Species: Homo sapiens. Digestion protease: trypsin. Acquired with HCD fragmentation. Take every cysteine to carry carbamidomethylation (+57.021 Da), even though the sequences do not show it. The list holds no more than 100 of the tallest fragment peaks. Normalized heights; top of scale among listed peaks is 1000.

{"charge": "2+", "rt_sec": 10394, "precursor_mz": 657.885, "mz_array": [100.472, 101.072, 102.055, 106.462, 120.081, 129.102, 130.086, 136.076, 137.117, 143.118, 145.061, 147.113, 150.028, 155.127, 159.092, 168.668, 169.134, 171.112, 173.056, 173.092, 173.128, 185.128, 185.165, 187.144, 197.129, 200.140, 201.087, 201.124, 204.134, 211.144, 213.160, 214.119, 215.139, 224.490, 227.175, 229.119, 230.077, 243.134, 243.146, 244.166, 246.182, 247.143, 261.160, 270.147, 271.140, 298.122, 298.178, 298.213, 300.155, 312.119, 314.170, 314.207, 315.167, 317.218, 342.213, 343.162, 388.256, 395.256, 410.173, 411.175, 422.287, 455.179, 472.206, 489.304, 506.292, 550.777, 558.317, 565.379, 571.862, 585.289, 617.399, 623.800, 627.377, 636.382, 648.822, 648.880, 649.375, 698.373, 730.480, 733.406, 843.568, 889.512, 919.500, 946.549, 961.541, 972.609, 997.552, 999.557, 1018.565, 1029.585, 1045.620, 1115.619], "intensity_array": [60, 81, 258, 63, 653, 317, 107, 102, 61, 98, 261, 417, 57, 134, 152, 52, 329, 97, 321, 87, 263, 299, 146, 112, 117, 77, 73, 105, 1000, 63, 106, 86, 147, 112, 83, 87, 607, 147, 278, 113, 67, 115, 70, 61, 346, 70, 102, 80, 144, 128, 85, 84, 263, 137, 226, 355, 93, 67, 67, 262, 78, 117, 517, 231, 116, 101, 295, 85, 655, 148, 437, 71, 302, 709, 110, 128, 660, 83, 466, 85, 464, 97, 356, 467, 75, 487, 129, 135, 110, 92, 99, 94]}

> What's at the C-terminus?
K, lysine.

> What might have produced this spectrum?
[Carbamyl]-EGLELLKTAIGK (99%)

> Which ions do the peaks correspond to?
102.06 Imm-E
129.10 y1-H2O
130.09 y1-NH3
143.12 int GL-CO
145.06 a1
147.11 y1
171.11 int GL
173.06 b1
173.09 int TA
185.13 int AI
204.13 y2
215.14 int LE-CO
227.18 int LL
230.08 b2
243.13 int LE
300.16 int GLE
315.17 a3
317.22 y3
343.16 b3
388.26 y4
422.29 y8++
472.21 b4
489.30 y5
571.86 y11++
585.29 b5
617.40 y6
648.88 prec-H2O++
649.38 prec-NH3++
698.37 b6
730.48 y7
843.57 y8
972.61 y9

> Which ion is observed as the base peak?
That's y2 at m/z 204.134, in other words the last 2 residues (GK), charge 1+.